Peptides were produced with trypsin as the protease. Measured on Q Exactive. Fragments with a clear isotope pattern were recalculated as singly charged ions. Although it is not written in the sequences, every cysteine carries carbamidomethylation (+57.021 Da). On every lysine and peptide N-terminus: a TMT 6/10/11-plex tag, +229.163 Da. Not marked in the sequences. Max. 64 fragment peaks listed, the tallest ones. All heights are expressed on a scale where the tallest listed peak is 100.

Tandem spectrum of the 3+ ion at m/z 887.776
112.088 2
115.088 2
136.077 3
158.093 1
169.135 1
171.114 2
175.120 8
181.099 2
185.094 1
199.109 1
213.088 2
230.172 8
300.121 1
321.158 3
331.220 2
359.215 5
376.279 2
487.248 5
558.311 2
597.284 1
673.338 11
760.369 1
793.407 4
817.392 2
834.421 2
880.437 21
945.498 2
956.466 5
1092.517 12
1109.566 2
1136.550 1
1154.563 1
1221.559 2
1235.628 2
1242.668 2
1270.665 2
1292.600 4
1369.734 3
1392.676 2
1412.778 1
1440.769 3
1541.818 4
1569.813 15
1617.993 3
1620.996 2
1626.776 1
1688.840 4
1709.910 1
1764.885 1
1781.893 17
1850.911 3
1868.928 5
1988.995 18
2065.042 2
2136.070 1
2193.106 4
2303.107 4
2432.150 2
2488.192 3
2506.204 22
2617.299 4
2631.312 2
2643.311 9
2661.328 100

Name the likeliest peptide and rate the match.
EQADSGRPTVVAEPDSPVAGMYR - almost certain

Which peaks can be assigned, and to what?
112.088 immonium R-NH3, 136.077 immonium Y, 158.093 y1-NH3+, 171.114 internal VA, 175.120 y1+, 181.099 internal PT-H2O, 185.094 internal SP, 199.109 internal PT, 213.088 internal PD, 230.172 whole tag, 300.121 internal PDS, 321.158 y2-NH3+, 331.220 a1+, 359.215 b1+, 487.248 b7++, 558.311 b3+, 597.284 y5+, 673.338 b4+, 760.369 b5+, 793.407 y7+, 817.392 b6+, 880.437 y8+, 956.466 b7-NH3+, 1092.517 y10+, 1154.563 b9-NH3+, 1221.559 y11+, 1242.668 a10+, 1270.665 b10+, 1292.600 y12+, 1369.734 b11+, 1412.778 a12+, 1440.769 b12+, 1541.818 a13+, 1569.813 b13+, 1688.840 y16+, 1781.893 b15+, 1850.911 b16-H2O+, 1868.928 b16+, 1988.995 y19+, 2065.042 b18+, 2136.070 b19+, 2193.106 b20+, 2303.107 y22+, 2661.328 prec+

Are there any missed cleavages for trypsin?
It has none.

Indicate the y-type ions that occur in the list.
y1, y5, y7, y8, y10, y11, y12, y16, y19 and y22.

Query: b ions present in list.
b1, b3, b4, b5, b6, b7, b10, b11, b12, b13, b15, b16, b18, b19 and b20.

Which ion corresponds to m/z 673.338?
At m/z 673.338 the ion is b4+, which denotes the first 4 residues (EQAD), charge 1+.